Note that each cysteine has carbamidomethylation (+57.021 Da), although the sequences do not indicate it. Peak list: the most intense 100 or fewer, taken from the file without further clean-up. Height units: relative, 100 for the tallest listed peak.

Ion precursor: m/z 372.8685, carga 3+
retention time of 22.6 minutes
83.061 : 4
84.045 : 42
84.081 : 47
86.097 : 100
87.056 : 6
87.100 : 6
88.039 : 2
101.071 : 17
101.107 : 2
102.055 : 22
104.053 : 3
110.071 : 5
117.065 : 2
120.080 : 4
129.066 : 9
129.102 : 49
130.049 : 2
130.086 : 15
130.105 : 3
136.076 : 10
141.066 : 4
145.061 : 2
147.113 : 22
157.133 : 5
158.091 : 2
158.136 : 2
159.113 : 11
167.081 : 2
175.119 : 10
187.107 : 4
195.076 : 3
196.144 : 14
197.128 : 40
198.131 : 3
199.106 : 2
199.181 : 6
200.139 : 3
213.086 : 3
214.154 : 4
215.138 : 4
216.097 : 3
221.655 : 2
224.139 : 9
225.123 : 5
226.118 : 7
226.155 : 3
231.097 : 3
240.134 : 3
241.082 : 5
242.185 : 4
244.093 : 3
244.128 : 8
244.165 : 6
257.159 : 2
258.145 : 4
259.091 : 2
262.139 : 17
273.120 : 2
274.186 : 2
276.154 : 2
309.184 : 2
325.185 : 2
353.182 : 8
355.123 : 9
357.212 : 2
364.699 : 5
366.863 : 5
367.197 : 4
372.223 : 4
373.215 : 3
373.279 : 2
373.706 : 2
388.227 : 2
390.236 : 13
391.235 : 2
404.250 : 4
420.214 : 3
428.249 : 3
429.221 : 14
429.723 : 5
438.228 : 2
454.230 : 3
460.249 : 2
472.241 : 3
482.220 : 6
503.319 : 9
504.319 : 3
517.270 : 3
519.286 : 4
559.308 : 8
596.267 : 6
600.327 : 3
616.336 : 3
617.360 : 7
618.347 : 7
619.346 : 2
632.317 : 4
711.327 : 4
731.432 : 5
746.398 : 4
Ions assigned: 147.113 (y1) | 262.139 (y2) | 390.236 (y3) | 503.319 (y4) | 617.360 (y5) | 309.184 (y5^2) | 746.398 (y6) | 438.228 (y7^2) | 129.102 (y1-18) | 130.086 (y1-17) | 244.128 (y2-18) | 372.223 (y3-18) | 187.107 (y3-17^2) | 364.699 (y6-18^2) | 429.221 (y7-18^2) | 224.139 (b2-18) | 225.123 (b2-17) | 353.182 (b3-18) | 482.220 (b4-18) | 596.267 (b5-18) | 101.071 (a1) | 214.154 (a2) | 366.863 (precursor-18^3) | 357.212 (internal-LKD) | 84.045 (imm. E-18) | 84.081 (imm. K-17) | 86.097 (imm. L/I) | 87.056 (imm. N) | 88.039 (imm. D) | 101.107 (imm. K) | 102.055 (imm. E) | 87.100 (imm. L/I iso1) | 130.105 (y1-18 iso1) | 367.197 (precursor-18^3 iso1) | 391.235 (y3 iso1) | 429.723 (y7-18^2 iso1) | 504.319 (y4 iso1)
Candidate sequences:
1. QLEENLKDK [near certain]
Mods: none
Chemical formula: C47H81N13O18
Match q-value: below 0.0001

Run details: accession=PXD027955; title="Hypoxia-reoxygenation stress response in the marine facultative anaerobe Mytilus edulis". The sample under study is from Mytilus edulis. Digestion enzyme: trypsin. The instrument was Q Exactive.